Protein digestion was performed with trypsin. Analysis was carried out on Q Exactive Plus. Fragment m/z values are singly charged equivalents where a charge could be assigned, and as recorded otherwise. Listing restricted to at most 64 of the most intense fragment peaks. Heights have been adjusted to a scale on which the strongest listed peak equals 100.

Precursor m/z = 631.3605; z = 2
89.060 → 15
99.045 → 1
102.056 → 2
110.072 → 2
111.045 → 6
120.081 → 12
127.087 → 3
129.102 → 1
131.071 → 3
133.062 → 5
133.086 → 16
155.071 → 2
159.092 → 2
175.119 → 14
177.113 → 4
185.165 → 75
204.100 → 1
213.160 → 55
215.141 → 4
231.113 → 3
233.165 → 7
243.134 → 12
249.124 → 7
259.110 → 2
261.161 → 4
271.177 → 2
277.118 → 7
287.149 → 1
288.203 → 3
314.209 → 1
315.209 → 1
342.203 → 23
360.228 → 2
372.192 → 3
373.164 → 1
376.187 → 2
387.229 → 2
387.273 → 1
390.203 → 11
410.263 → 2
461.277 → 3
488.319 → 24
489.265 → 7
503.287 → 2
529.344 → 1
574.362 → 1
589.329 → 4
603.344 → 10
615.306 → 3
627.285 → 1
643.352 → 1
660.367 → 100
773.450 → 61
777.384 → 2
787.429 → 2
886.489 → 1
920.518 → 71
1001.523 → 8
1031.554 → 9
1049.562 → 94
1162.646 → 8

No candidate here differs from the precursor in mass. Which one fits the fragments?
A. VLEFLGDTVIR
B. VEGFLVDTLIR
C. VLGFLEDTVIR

Option A: VLEFLGDTVIR. How many b and y ions match? 13 for A, 3 for B and 8 for C.

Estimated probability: 99%
Fragment annotation: 102.06 (E immonium) | 120.08 (F immonium) | 175.12 (y1) | 185.17 (a2) | 213.16 (b2) | 215.14 (int(LE-CO)) | 233.17 (int(FL-CO)) | 243.13 (int(LE)) | 249.12 (int(EF-CO)) | 259.11 (int(EF-H2O)) | 261.16 (int(FL)) | 271.18 (y2-NH3) | 277.12 (int(EF)) | 288.20 (y2) | 314.21 (a3) | 342.20 (b3) | 372.19 (int(LEF-H2O)) | 387.23 (y7++) | 387.27 (y3) | 390.20 (int(LEF)) | 488.32 (y4) | 503.29 (int(LEFL)) | 603.34 (y5) | 660.37 (y6) | 773.45 (y7) | 920.52 (y8) | 1031.55 (y9-H2O) | 1049.56 (y9) | 1162.65 (y10)